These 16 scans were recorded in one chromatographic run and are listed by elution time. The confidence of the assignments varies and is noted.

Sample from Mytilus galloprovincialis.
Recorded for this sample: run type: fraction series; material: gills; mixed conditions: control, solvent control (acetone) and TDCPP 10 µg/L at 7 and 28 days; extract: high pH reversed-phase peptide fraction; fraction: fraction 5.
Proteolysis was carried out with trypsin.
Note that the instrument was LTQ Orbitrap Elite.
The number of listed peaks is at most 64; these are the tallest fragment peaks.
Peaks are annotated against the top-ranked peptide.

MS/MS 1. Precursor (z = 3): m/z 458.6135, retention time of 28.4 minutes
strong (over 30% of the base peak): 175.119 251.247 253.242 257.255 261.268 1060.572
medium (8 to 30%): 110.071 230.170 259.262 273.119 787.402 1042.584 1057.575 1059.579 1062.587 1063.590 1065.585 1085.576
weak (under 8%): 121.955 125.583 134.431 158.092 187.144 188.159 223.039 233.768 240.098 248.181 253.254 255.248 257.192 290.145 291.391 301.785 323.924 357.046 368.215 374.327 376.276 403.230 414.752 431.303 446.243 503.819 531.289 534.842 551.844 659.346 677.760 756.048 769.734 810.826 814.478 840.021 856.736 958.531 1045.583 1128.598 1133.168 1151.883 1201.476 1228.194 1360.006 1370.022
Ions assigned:
175.119  y1 +R
290.145  y2 +D
403.230  y3 +I
531.289  y4 +Q
659.346  y5 +Q
787.402  y6 +Q
158.092  y1-NH3
273.119  y2-NH3
230.170  tag ion
Assignment: (+229.16)-K(+229.16)QQQIDR
Match probability: 90%
Protein: Myosin XV (MGAL_10B027698, A0A8B6FW72) | Residues the ladder does not order: none

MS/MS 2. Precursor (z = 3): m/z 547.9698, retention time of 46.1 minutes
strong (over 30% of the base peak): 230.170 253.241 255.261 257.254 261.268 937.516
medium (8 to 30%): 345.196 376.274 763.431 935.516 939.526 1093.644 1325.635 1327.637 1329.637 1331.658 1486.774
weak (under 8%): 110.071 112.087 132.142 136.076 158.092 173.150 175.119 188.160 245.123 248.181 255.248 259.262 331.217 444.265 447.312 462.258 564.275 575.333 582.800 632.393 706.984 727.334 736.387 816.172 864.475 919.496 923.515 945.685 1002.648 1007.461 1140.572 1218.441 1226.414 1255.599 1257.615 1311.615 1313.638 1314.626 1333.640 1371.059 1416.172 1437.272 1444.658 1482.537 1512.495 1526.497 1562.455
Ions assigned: nothing assigned
Assignment: unknown

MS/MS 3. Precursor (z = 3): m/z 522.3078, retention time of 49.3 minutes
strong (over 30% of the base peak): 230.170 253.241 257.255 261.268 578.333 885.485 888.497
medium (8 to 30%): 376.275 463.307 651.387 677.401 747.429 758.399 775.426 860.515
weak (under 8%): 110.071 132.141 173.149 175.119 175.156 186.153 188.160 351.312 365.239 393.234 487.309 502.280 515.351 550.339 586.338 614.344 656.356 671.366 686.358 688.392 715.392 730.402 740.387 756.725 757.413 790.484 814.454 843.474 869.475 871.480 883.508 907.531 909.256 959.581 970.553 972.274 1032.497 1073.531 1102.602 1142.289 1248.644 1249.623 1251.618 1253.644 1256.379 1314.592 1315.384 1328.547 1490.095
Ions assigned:
376.275  y1 +K(+229.16)
463.307  y2 +S
578.333  y3 +D
677.401  y4 +V
790.484  y5 +I
688.392  b5
775.426  b6 +S
1102.602  b9 +IVD
502.280  y8-H2O²⁺
614.344  b4-NH3
671.366  b5-NH3
757.413  b6-H2O
758.399  b6-NH3
871.480  b7-NH3
970.553  b8-NH3
747.429  a6
230.170  tag ion
Assignment: (+229.16)-RTGSGSIVDSK(+229.16)
Match probability: 95%
Protein: Uncharacterized protein (MGAL_10B054671, A0A8B6E647) | Residues the ladder does not order: R1-G5

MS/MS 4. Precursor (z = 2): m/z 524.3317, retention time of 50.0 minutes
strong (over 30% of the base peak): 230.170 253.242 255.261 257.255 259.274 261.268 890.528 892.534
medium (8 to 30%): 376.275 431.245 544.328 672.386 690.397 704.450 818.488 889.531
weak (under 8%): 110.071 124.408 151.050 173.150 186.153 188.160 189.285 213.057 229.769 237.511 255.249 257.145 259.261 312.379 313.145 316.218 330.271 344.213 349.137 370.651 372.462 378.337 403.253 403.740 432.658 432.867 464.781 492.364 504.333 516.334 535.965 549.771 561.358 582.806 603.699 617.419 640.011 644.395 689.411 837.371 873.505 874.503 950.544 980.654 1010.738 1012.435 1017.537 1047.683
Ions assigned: nothing assigned
Assignment: none found

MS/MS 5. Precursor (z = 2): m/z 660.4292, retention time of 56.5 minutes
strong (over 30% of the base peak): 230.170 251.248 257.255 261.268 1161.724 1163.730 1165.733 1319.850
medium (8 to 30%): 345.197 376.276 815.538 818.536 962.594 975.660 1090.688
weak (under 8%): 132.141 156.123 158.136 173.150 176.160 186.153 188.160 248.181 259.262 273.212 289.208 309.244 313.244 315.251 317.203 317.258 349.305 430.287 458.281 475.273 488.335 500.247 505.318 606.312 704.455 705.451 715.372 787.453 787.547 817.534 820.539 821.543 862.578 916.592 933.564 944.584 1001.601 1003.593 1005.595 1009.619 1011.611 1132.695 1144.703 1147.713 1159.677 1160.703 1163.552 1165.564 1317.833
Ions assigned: nothing assigned
Assignment: not identified

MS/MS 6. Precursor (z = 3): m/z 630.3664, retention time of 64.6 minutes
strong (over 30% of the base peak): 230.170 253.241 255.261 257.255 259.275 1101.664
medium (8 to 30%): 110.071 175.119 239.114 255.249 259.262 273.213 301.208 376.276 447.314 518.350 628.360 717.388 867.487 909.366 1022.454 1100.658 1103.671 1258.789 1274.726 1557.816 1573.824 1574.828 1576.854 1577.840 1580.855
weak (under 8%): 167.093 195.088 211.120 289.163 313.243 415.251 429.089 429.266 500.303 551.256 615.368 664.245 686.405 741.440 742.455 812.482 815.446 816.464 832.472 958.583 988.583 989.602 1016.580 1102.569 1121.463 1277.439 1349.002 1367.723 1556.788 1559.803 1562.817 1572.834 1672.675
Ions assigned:
175.119  y1 +R
717.388  y7
1274.726  y10 +AEK(+229.16)
615.368  b3 +(+42.01)-SQK(+229.16)
686.405  b4 +A
815.446  b5 +E
230.170  tag ion
Assignment: (+42.01)-SQK(+229.16)AEK(+229.16)PSLSGTR
Match probability: 45%

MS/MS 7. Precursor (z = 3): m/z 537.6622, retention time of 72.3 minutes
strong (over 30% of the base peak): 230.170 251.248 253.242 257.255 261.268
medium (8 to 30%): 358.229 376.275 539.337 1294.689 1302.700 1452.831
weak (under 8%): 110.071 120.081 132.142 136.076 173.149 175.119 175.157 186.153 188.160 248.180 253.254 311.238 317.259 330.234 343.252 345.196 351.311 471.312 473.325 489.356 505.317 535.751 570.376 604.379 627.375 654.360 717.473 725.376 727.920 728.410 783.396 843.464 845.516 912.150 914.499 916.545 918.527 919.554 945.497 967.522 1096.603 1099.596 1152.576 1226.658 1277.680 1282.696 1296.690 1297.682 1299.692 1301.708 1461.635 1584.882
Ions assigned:
376.275  y1 +K(+229.16)
539.337  y2 +Y
654.360  y3 +D
783.396  y4 +E
627.375  y6²⁺ +LK(+229.16)
358.229  b1 +(+229.16)-Q
471.312  b2 +L
330.234  a1
136.076  Y immonium
230.170  tag ion
Assignment: (+229.16)-QLK(+229.16)EDYK(+229.16)
Match probability: 90%
Residues the ladder does not order: none

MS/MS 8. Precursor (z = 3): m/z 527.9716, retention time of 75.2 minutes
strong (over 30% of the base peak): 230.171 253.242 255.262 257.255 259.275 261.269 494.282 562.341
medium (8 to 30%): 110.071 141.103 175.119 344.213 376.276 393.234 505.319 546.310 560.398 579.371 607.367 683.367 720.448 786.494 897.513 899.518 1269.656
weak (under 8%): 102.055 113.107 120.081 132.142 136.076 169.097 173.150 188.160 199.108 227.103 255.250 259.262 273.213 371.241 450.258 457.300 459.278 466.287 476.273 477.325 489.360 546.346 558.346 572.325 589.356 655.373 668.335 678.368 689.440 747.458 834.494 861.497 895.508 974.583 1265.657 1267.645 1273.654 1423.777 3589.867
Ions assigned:
175.119  y1 +R
344.213  b1 +(+229.16)-N
457.300  b2 +L
558.346  b3 +T
102.055  E immonium
120.081  F immonium
230.171  tag ion
Assignment: (+229.16)-NLTSEK(+229.16)FER
Match probability: 25%

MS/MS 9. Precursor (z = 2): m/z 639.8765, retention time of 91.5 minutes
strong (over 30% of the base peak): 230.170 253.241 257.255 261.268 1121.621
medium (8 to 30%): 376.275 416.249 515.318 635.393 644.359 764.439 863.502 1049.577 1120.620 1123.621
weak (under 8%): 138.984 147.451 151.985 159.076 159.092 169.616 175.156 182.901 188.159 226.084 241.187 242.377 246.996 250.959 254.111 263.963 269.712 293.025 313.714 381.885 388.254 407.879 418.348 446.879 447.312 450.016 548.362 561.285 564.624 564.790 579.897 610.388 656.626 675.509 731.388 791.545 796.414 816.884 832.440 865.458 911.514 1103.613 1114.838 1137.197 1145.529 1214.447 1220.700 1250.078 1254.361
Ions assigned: nothing assigned
Assignment: not identified

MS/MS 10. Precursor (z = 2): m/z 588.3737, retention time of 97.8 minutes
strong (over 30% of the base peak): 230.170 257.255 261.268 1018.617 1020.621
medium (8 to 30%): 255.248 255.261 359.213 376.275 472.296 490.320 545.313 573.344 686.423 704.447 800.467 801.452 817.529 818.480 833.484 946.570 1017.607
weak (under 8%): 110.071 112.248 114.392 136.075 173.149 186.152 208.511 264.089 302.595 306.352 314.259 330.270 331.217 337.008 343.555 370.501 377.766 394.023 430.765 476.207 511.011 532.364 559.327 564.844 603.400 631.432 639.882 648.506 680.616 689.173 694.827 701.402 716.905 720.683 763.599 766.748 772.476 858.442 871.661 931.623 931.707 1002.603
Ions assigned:
376.275  y1 +K(+229.16)
603.400  y4 +GAV
704.447  y5 +T
817.529  y6 +I
359.213  b1 +(+229.16)-E
472.296  b2 +I
573.344  b3 +T
701.402  b5 +GA
800.467  b6 +V
331.217  a1
772.476  a6
230.170  tag ion
Assignment: (+229.16)-EITGAVK(+229.16)
Match probability: 50%

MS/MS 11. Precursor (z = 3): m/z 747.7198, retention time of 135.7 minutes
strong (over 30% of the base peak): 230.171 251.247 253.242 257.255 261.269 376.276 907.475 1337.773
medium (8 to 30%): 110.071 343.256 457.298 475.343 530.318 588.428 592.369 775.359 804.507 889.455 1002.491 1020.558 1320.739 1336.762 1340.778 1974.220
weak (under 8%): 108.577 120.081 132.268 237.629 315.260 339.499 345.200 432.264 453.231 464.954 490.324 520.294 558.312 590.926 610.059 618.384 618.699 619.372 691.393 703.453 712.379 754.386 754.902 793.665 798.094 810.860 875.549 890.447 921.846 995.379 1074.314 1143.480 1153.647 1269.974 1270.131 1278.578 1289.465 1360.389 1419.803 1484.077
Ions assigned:
376.276  y1 +K(+229.16)
475.343  y2 +V
588.428  y3 +I
558.312  b4
775.359  b6 +C(+57.02)G
1002.491  b8 +LN
230.171  tag ion
Assignment: (+229.16)-GDGVC(+57.02)GLNTMC(+57.02)TSAIVK(+229.16)
Match probability: 80%

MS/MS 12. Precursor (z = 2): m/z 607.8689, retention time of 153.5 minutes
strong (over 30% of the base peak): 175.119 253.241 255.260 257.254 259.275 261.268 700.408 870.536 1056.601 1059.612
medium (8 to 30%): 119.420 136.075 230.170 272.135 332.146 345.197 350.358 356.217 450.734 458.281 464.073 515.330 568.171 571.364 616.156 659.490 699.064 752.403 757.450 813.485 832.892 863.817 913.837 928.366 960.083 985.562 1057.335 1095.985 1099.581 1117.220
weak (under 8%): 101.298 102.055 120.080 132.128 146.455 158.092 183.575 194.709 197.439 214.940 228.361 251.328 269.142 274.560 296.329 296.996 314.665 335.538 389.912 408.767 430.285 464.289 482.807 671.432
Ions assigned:
175.119  y1 +R
515.330  y4 +ILN
757.450  y6 +IE
870.536  y7 +L
345.197  b1 +(+229.16)-D
458.281  b2 +L
571.364  b3 +I
700.408  b4 +E
813.485  b5 +I
158.092  y1-NH3
272.135  y2-NH3
430.285  a2
356.217  internal LIE
102.055  E immonium
230.170  tag ion
Assignment: (+229.16)-DLIEILNR
Match probability: 80%

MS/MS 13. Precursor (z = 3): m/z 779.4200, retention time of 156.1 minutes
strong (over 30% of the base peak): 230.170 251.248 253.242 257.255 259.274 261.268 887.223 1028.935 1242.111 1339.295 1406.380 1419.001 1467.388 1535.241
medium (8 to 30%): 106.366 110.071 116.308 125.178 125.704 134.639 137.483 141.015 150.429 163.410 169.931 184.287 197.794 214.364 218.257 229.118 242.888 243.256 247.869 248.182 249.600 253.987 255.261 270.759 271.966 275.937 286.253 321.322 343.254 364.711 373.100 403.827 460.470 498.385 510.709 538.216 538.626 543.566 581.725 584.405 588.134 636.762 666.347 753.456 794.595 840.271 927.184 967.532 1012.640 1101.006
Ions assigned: nothing assigned
Assignment: none found

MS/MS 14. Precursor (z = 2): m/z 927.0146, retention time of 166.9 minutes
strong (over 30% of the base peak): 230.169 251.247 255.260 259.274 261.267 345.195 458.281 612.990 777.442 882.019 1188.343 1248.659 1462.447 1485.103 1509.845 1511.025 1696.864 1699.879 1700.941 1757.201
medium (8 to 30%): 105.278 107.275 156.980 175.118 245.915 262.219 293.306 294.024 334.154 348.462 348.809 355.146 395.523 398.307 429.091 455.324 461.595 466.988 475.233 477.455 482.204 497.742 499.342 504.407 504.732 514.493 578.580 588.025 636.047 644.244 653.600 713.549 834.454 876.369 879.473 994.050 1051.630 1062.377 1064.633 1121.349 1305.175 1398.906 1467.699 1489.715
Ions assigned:
175.118  y1 +R
1248.659  y12
345.195  b1 +(+229.16)-D
458.281  b2 +I
777.442  b5 +FTA
834.454  b6 +G
230.169  tag ion
Assignment: (+229.16)-DIFTAGIETSTVTLR
Match probability: 80%

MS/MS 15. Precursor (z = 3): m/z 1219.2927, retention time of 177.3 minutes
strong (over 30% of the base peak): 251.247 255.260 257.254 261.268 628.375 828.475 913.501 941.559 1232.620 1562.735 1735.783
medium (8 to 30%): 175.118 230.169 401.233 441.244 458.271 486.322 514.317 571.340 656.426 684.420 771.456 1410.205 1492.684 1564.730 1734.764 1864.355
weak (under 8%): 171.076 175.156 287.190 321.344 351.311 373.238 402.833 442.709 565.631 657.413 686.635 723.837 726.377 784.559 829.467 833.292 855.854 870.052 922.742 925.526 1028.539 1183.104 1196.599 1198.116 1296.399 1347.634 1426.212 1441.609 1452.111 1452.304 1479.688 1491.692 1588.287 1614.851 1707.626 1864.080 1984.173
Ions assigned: nothing assigned
Assignment: unknown

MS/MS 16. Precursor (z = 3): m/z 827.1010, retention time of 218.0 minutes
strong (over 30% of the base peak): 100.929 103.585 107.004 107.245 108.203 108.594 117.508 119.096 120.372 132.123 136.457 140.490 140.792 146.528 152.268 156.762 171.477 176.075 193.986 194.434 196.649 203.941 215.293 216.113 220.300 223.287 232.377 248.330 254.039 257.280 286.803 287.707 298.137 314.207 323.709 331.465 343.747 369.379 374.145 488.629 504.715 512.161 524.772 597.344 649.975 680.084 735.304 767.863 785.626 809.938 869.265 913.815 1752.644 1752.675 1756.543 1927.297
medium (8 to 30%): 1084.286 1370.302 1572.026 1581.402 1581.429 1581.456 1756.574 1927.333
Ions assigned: nothing assigned
Assignment: not identified